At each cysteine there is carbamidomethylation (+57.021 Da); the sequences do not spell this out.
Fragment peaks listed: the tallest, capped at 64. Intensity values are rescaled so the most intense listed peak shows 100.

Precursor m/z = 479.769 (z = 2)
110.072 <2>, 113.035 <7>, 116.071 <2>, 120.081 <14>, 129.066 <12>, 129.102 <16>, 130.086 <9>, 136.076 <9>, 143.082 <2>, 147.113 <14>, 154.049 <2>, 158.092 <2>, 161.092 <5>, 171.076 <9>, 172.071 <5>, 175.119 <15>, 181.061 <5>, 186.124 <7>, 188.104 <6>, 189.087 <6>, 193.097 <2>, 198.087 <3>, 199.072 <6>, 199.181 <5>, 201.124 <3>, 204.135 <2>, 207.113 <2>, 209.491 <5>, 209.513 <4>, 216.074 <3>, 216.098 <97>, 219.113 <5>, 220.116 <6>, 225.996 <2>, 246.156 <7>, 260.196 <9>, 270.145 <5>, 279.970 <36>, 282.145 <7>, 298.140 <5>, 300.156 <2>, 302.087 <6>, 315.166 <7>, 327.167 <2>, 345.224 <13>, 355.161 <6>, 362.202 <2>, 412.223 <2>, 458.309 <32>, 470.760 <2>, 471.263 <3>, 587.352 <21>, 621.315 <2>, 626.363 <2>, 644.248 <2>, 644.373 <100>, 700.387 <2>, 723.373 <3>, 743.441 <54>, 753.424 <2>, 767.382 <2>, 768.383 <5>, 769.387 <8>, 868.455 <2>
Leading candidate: TNVGEIVAR
Probability: 99%
Runners-up: n/a
PTMs: none | Elemental formula: C40H71N13O14 | Bonds covered: 7 of 8 | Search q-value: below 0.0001 | From protein: GTP cyclohydrolase 1 type 2 homolog (BSQ49_06475, A0A3S6QU78) | Location: 2-10 | Precursor neutral mass: 957.523 Da
Fragment matches:
* 158.092 = y1-NH3
* 175.119 = y1
* 188.104 = a2
* 198.087 = b2-H2O
* 199.072 = b2-NH3
* 216.098 = b2
* 246.156 = y2
* 282.145 = int(GEI-H2O)
* 298.140 = b3-NH3
* 300.156 = int(GEI)
* 315.166 = b3
* 345.224 = y3
* 355.161 = b4-NH3
* 458.309 = y4
* 470.760 = parent-H2O++
* 587.352 = y5
* 626.363 = y6-H2O
* 644.373 = y6
* 743.441 = y7

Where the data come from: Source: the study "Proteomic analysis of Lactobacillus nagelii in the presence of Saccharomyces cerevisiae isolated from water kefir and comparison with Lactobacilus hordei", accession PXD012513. The sample: organism: Liquorilactobacillus hordei; strain: TMW 1.1822; material: whole culture cells; treatment: none (single culture); time: 10 hour; medium: water kefir medium. Protein cleavage by trypsin. MS2 spectra: HCD, acquired on Q Exactive HF.